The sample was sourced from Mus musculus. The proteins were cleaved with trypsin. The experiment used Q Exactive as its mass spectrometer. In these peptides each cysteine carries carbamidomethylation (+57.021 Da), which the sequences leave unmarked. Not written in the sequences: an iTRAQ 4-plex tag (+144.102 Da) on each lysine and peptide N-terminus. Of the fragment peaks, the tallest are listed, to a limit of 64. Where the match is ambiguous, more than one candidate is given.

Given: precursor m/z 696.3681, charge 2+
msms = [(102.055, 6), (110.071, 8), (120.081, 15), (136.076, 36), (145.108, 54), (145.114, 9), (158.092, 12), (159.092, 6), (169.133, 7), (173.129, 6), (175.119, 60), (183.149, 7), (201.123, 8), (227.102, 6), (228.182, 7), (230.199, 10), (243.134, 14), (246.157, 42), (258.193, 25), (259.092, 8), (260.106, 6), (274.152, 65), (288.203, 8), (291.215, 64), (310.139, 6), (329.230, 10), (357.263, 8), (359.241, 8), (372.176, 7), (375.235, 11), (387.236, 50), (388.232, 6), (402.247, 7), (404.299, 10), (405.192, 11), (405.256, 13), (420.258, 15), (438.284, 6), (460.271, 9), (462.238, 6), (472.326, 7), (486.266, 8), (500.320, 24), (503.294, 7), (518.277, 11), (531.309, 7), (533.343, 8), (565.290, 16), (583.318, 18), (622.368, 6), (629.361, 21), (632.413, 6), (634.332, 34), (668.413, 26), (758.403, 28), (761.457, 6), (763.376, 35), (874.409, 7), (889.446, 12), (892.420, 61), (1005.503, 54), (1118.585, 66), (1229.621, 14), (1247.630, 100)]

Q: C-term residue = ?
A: Arginine, i.e. R.

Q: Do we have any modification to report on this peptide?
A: Modifications to report: none.

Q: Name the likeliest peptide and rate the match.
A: ELLEEMQSLR
Estimated confidence: 99%

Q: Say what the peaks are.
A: imm E at 102.06; whole tag at 145.11; y1-17 at 158.09; int(SL-28) at 173.13; y1 at 175.12; int(SL) at 201.12; int(LE) at 243.13; a1 at 246.16; int(EE) at 259.09; int(MQ) at 260.11; b1 at 274.15; y2 at 288.20; a2 at 359.24; int(LEE) at 372.18; y3 at 375.24; b2 at 387.24; a3 at 472.33; y4-17 at 486.27; b3 at 500.32; y4 at 503.29; b4 at 629.36; y5 at 634.33; b5 at 758.40; y6 at 763.38; y7-18 at 874.41; b6 at 889.45; y7 at 892.42; y8 at 1005.50; y9 at 1118.59

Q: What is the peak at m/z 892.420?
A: It is y7 at m/z 892.420: the last 7 residues (EEMQSLR), charge 1+.

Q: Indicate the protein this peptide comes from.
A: Serine/threonine-protein kinase MRCK beta (Cdc42bpb, Q7TT50), residues 920 to 929.

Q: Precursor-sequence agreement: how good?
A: m/z calculated: 696.3697. Resulting error: -2.3 ppm.